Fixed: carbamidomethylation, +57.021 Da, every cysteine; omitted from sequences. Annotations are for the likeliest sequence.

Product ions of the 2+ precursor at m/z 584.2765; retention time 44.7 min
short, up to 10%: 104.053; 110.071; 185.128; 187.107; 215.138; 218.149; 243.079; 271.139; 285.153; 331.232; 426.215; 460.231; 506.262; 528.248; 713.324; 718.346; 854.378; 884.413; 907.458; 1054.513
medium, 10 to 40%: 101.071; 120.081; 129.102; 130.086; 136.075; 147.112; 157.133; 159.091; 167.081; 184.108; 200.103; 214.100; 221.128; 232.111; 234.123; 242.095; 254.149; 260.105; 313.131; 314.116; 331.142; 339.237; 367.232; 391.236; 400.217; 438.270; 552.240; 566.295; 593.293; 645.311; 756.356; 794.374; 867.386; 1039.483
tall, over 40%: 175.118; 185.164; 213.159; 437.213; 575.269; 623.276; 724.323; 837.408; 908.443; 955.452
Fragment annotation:
| m/z | ion |
|---|---|
| 908.44 | y8 |
| 724.32 | y6 |
| 575.27 | precursor-H2O^2 |
| 623.28 | y5 |
| 175.12 | y1 |
| 837.41 | y7 |
| 437.21 | y3 |
| 120.08 | immonium F |
| 242.10 | b2-H2O |
| 313.13 | b3-H2O |
| 232.11 | a2 |
| 331.14 | b3 |
| 101.07 | a1 |
| 552.24 | y4 |
| 314.12 | b3-NH3 |
| 260.11 | b2 |
| 1039.48 | y9 |
| 157.13 | internal AL-CO |
| 243.08 | b2-NH3 |
| 528.25 | b5-NH3 |
| 185.13 | internal AL |
| 215.14 | internal LT |
| 104.05 | immonium M |
| 426.22 | b4-H2O |
| 713.32 | b7-H2O |
Rank 1: QMALTADFDR (very high)
Modified residues: none | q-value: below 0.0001 | Protein: Aspartate--tRNA ligase, cytoplasmic (LOC116299569, A0A6P8IAA1)

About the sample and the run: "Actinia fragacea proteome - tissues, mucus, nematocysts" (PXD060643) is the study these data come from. The sample analysed here came from Actinia fragacea. Recorded for this sample: material: nematocysts; extract: SDT buffer protein extract, trypsin digest. Peptides were produced with trypsin as the protease. The instrument in this experiment was Q Exactive HF.